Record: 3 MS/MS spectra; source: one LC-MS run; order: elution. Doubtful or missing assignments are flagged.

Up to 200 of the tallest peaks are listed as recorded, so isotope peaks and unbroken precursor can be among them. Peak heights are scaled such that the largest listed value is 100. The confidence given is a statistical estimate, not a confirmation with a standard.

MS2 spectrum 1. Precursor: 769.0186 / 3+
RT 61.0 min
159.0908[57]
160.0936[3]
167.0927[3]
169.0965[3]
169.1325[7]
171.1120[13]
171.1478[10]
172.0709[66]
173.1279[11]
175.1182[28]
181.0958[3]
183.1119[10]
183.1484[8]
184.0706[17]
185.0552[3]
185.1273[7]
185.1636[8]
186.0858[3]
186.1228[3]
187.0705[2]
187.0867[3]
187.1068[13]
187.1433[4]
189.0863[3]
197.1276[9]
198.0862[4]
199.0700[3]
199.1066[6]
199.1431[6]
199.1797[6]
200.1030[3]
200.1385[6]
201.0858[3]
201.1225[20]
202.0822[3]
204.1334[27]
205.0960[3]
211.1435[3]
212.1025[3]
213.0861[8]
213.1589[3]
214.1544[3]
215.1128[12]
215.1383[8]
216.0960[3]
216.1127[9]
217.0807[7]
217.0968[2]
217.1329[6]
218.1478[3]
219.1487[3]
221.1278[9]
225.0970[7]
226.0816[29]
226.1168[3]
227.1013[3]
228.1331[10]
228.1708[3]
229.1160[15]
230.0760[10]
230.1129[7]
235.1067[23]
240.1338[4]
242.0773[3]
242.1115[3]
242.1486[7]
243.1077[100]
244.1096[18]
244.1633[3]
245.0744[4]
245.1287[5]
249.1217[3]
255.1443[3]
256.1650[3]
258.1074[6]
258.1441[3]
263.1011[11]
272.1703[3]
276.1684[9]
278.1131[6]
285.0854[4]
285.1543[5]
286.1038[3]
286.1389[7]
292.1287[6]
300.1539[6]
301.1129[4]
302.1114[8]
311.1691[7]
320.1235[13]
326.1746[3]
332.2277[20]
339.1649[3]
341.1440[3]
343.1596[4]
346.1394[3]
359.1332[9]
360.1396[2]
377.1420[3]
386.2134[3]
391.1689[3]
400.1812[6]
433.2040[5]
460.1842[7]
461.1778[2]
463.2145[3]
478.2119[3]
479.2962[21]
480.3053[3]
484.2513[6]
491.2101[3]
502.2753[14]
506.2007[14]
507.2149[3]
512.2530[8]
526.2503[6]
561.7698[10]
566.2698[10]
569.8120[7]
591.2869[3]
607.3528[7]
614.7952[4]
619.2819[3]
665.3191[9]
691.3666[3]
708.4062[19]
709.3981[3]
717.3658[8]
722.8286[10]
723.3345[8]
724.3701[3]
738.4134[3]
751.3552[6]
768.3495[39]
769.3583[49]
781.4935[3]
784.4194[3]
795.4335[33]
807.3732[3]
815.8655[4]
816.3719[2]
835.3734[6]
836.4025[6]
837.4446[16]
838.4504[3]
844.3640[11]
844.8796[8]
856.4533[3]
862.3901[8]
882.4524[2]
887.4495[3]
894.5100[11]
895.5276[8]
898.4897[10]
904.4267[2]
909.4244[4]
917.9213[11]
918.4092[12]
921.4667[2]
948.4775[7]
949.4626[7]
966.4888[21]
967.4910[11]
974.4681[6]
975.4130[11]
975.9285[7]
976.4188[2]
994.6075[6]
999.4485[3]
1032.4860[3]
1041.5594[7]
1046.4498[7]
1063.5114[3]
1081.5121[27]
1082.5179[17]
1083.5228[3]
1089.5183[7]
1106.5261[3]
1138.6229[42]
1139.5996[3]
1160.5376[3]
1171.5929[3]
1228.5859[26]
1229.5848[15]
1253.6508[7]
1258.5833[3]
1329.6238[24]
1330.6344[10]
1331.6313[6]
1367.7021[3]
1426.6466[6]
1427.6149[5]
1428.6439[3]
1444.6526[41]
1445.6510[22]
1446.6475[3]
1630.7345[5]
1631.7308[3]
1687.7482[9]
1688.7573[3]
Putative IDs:
- NGAIDFGWDTFDEETQFKK(+57.02) (0.75)
Peak assignments:
* 159.0908 = immonium W
* 160.0936 = immonium W 13C
* 172.0709 = b2+
* 185.1273 = internal AI
* 186.1228 = y1-H2O+
* 187.1068 = y1-NH3+
* 189.0863 = internal DT-CO
* 199.0700 = internal DT-H2O
* 201.1225 = internal ID-CO
* 204.1334 = y1+
* 205.0960 = internal FG
* 212.1025 = internal TQ-H2O
* 215.1128 = a3+
* 217.0807 = internal DT
* 221.1278 = internal TF-CO
* 225.0970 = b3-H2O+
* 226.0816 = b3-NH3+
* 229.1160 = internal ID
* 230.1129 = internal TQ
* 235.1067 = internal DF-CO
* 242.1486 = internal GAI
* 243.1077 = b3+
* 244.1096 = b3+ 13C
* 245.0744 = internal DE
* 249.1217 = internal TF
* 263.1011 = internal DF
* 276.1684 = internal FK
* 300.1539 = internal AID
* 302.1114 = internal WD
* 320.1235 = internal DFG
* 332.2277 = y2+
* 339.1649 = b4-NH3+
* 359.1332 = internal GWD
* 360.1396 = internal EET
* 433.2040 = internal IDFG
* 460.1842 = internal GWDT
* 479.2962 = y3+
* 506.2007 = internal DFGW
* 607.3528 = y4+
* 614.7952 = y9++
* 665.3191 = y10++
* 691.3666 = y5-NH3+
* 708.4062 = y5+
* 722.8286 = y11++
* 723.3345 = y11++ 13C
* 815.8655 = y12++
* 816.3719 = y12++ 13C
* 835.3734 = y13-H2O++
* 837.4446 = y6+
* 838.4504 = y6+ 13C
* 844.3640 = b8-NH3+
* 917.9213 = y14++
* 948.4775 = y7-H2O+
* 949.4626 = y7-NH3+
* 966.4888 = y7+
* 967.4910 = y7+ 13C
* 1063.5114 = y8-H2O+
* 1081.5121 = y8+
* 1082.5179 = y8+ 13C
* 1083.5228 = y8+ 13C2
* 1228.5859 = y9+
* 1229.5848 = y9+ 13C
* 1329.6238 = y10+
* 1330.6344 = y10+ 13C
* 1331.6313 = y10+ 13C2
* 1426.6466 = y11-H2O+
* 1427.6149 = y11-NH3+
* 1444.6526 = y11+
* 1445.6510 = y11+ 13C
* 1446.6475 = y11+ 13C2
* 1630.7345 = y12+
* 1631.7308 = y12+ 13C
* 1687.7482 = y13+
* 1688.7573 = y13+ 13C

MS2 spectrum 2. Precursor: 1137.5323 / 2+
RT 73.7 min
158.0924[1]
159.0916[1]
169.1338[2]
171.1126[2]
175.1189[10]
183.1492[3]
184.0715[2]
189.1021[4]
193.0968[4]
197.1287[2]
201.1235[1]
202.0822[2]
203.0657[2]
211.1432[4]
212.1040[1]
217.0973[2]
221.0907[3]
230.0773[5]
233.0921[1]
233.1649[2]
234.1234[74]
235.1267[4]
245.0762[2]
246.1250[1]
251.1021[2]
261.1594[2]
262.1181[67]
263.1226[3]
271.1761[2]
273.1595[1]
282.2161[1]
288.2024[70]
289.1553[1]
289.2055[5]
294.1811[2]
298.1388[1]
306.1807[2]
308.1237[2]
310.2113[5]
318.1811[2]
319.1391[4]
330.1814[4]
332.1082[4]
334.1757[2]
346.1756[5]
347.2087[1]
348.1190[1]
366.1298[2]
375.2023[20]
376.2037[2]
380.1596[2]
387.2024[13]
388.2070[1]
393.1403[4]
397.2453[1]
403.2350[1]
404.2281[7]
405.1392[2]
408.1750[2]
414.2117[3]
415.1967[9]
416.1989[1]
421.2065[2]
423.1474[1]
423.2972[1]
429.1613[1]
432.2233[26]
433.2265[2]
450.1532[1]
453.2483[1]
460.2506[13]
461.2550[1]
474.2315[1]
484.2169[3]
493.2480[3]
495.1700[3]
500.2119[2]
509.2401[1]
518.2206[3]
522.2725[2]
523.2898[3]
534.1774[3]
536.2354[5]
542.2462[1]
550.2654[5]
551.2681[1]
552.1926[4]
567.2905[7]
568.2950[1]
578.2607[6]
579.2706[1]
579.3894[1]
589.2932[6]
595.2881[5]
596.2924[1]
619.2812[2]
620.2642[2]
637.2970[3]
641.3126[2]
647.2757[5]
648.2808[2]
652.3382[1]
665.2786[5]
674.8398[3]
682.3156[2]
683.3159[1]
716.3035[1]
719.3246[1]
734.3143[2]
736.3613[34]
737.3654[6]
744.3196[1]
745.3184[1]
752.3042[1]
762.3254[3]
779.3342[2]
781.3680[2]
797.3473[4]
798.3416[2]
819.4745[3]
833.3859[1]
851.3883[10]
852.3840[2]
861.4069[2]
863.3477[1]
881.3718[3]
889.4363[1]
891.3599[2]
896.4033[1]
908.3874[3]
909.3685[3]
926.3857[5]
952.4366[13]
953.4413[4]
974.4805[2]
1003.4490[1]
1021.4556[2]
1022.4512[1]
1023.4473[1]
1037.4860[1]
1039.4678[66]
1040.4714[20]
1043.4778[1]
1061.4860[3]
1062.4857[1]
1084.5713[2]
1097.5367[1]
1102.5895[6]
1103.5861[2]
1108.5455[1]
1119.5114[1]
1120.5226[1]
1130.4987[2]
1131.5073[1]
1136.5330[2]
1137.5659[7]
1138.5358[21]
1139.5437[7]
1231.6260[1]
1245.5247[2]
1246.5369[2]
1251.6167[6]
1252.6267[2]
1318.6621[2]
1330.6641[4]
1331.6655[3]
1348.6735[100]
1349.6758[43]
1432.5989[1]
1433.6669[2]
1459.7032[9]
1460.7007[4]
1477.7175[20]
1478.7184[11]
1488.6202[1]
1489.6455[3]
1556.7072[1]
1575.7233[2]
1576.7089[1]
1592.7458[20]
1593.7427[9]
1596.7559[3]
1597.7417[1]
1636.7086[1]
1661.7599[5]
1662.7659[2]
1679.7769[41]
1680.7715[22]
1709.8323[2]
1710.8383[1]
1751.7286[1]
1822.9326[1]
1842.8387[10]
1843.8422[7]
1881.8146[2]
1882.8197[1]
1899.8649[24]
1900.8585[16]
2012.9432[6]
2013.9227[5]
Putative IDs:
- (+57.02)-GFLGYSDEPLVSTDFEGDLR (0.60)
Peak assignments:
* 158.0924 = y1-NH3+
* 171.1126 = internal LG
* 175.1189 = y1+
* 183.1492 = internal PL-CO
* 193.0968 = internal GY-CO
* 203.0657 = internal SD
* 211.1432 = internal PL
* 221.0907 = internal GY
* 233.0921 = internal YS-H2O
* 233.1649 = internal FL-CO
* 234.1234 = a2+
* 235.1267 = a2+ 13C
* 245.0762 = internal DE
* 251.1021 = internal YS
* 261.1594 = internal FL
* 262.1181 = b2+
* 263.1226 = b2+ 13C
* 271.1761 = y2-NH3+
* 288.2024 = y2+
* 289.2055 = y2+ 13C
* 308.1237 = internal GYS
* 310.2113 = internal PLV
* 318.1811 = internal FLG
* 332.1082 = internal SDE
* 334.1757 = internal LGY
* 347.2087 = a3+
* 348.1190 = internal YSD-H2O
* 366.1298 = internal YSD
* 375.2023 = b3+
* 376.2037 = b3+ 13C
* 397.2453 = internal PLVS
* 404.2281 = a4+
* 414.2117 = b4-H2O+
* 421.2065 = internal LGYS
* 423.1474 = internal GYSD
* 429.1613 = internal SDEP
* 432.2233 = b4+
* 433.2265 = b4+ 13C
* 460.2506 = y4+
* 461.2550 = y4+ 13C
* 495.1700 = internal YSDE
* 567.2905 = a5+
* 568.2950 = a5+ 13C
* 589.2932 = y5+
* 595.2881 = b5+
* 596.2924 = b5+ 13C
* 674.8398 = y12++
* 682.3156 = b6+
* 683.3159 = b6+ 13C
* 736.3613 = y6+
* 737.3654 = y6+ 13C
* 779.3342 = b7-H2O+
* 797.3473 = b7+
* 833.3859 = y7-H2O+
* 851.3883 = y7+
* 852.3840 = y7+ 13C
* 926.3857 = b8+
* 952.4366 = y8+
* 953.4413 = y8+ 13C
* 1021.4556 = y9-H2O+
* 1022.4512 = y9-H2O+ 13C
* 1023.4473 = b9+
* 1039.4678 = y9+
* 1040.4714 = y9+ 13C
* 1120.5226 = y10-H2O+
* 1251.6167 = y11+
* 1252.6267 = y11+ 13C
* 1330.6641 = y12-H2O+
* 1331.6655 = y12-H2O+ 13C
* 1348.6735 = y12+
* 1349.6758 = y12+ 13C
* 1459.7032 = y13-H2O+
* 1460.7007 = y13-H2O+ 13C
* 1477.7175 = y13+
* 1478.7184 = y13+ 13C
* 1575.7233 = y14-NH3+
* 1592.7458 = y14+
* 1593.7427 = y14+ 13C
* 1661.7599 = y15-H2O+
* 1662.7659 = y15-H2O+ 13C
* 1679.7769 = y15+
* 1680.7715 = y15+ 13C
* 1842.8387 = y16+
* 1843.8422 = y16+ 13C
* 1899.8649 = y17+
* 1900.8585 = y17+ 13C
* 2012.9432 = y18+

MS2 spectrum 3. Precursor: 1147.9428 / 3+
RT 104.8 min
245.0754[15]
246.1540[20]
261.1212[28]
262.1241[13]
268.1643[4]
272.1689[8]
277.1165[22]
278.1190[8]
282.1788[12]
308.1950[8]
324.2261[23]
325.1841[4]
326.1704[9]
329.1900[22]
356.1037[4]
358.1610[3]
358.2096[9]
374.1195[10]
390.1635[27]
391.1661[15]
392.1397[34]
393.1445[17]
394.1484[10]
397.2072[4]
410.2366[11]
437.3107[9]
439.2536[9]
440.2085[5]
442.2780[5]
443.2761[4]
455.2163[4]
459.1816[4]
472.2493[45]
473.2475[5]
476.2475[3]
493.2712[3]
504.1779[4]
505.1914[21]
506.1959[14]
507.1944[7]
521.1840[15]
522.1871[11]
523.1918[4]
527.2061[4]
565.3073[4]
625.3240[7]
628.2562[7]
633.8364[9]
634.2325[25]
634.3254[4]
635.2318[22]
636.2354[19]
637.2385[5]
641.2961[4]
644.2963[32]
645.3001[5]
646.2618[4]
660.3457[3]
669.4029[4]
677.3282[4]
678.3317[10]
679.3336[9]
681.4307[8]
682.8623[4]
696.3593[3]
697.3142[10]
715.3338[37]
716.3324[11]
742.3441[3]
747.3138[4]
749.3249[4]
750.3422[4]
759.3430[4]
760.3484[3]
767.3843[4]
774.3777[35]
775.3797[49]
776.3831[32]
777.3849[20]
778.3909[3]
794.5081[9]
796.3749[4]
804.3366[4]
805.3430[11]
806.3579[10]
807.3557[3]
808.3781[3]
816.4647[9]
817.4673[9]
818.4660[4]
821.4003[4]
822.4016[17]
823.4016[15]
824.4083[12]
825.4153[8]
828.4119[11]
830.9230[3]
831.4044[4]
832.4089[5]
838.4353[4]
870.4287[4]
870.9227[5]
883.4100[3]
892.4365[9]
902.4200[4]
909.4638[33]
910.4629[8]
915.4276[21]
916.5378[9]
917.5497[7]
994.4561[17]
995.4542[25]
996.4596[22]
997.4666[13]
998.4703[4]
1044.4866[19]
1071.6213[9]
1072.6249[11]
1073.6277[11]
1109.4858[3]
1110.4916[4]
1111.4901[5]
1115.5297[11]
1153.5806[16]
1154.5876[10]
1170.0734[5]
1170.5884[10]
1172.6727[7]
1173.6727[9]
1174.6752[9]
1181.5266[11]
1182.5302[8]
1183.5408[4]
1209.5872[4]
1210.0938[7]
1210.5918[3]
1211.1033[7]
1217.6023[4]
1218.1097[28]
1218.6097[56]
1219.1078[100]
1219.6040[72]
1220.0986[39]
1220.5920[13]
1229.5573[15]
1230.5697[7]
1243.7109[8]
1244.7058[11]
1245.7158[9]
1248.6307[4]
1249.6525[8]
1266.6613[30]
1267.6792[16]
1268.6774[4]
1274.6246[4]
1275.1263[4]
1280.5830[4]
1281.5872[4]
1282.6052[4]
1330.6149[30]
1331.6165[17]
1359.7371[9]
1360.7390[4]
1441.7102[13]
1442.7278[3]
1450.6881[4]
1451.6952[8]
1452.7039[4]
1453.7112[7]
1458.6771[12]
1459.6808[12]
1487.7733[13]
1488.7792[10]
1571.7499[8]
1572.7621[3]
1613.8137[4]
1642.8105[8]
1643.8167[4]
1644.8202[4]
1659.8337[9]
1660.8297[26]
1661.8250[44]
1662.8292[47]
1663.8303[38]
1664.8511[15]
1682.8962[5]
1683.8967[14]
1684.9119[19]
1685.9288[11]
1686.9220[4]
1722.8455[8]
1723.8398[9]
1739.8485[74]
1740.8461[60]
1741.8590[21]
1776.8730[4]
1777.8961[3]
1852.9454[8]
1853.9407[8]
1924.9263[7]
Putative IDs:
- LVDNPLDAAPFLPLLLPALQTNAESIAD(+57.02)PEAR (0.90)
Chemical formula: C155H249N39O49; Bonds covered: 19 of 31
Peak assignments:
* 246.1540 = y2+
* 282.1788 = internal LPA
* 324.2261 = internal LPL
* 325.1841 = internal NPL
* 326.1704 = internal PLD
* 358.2096 = internal PFL
* 397.2072 = internal PLDA
* 410.2366 = internal PALQ
* 437.3107 = internal LPLL
* 440.2085 = internal DNPL
* 455.2163 = y4-NH3+
* 472.2493 = y4+
* 625.3240 = internal PALQTN
* 644.2963 = y5+
* 645.3001 = y5+ 13C
* 681.4307 = internal PFLPLL
* 697.3142 = y6-H2O+
* 715.3338 = y6+
* 716.3324 = y6+ 13C
* 767.3843 = b7+
* 821.4003 = b8-NH3+
* 828.4119 = y7+
* 838.4353 = b8+
* 870.4287 = y16++
* 870.9227 = y16++ 13C
* 892.4365 = b9-NH3+
* 909.4638 = b9+
* 910.4629 = b9+ 13C
* 1044.4866 = y9+
* 1115.5297 = y10+
* 1153.5806 = b11+
* 1154.5876 = b11+ 13C
* 1229.5573 = y11+
* 1230.5697 = y11+ 13C
* 1249.6525 = b12-NH3+
* 1266.6613 = b12+
* 1330.6149 = y12+
* 1331.6165 = y12+ 13C
* 1458.6771 = y13+
* 1459.6808 = y13+ 13C
* 1571.7499 = y14+
* 1572.7621 = y14+ 13C
* 1642.8105 = y15+
* 1643.8167 = y15+ 13C
* 1644.8202 = y15+ 13C2
* 1739.8485 = y16+
* 1740.8461 = y16+ 13C
* 1741.8590 = y16+ 13C2
* 1852.9454 = y17+
* 1853.9407 = y17+ 13C

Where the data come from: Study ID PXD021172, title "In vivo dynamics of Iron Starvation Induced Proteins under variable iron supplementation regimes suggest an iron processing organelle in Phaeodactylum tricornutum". organism=Phaeodactylum tricornutum. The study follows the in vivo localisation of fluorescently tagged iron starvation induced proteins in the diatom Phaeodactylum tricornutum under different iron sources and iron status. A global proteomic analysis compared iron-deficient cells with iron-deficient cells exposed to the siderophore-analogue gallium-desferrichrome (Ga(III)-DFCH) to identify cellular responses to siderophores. Sample details: material: cells. Proteolysis: trypsin. Mass spectrometer used: Q Exactive Plus.